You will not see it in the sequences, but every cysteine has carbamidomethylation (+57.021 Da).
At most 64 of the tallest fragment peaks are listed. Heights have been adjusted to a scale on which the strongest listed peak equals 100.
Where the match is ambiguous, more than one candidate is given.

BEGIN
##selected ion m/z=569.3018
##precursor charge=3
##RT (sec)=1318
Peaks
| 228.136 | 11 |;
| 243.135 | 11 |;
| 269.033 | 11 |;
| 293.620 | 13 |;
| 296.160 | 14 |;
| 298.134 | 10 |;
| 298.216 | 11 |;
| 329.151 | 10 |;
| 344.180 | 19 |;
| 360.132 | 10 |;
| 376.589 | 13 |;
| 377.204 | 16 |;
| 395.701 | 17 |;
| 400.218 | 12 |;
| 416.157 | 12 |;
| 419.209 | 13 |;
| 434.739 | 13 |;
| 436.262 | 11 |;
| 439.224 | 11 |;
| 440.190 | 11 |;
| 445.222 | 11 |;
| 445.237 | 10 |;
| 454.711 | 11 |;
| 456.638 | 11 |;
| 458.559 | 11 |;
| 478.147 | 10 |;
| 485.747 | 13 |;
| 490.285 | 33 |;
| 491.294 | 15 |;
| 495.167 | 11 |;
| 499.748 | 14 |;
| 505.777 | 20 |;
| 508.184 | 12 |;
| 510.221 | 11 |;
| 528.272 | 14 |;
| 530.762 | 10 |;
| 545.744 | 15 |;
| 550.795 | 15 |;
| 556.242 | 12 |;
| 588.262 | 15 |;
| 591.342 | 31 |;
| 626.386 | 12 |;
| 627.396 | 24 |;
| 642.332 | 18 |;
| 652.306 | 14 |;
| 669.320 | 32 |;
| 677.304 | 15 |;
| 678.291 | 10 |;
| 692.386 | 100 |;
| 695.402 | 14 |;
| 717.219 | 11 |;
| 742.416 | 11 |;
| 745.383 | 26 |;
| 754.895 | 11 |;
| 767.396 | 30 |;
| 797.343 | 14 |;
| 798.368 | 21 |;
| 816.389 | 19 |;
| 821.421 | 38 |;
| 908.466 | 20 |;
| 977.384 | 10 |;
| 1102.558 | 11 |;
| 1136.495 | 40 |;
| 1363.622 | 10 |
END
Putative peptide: VVVKAEDGSETTLETK - 99%
Modified residues: none | Formula: C72H124N18O29 | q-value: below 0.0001 | From protein: Dihydrolipoyl dehydrogenase (CCNA_00346, A0A0H3C3C8) | Protein positions: 123-138
Annotation: 692.386 (y6), 821.421 (y7), 490.285 (y4), 591.342 (y5), 745.383 (y14-18^2), 908.466 (y8), 344.180 (internal TLE), 377.204 (y3), 626.386 (b6), 298.216 (b3)

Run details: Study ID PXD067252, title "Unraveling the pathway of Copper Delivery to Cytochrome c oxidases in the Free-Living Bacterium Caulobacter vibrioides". Source organism: Caulobacter vibrioides NA1000. Conditions of this sample: strain: NA1000; material: whole cells. Peptides were produced with trypsin as the protease. Run on timsTOF Pro.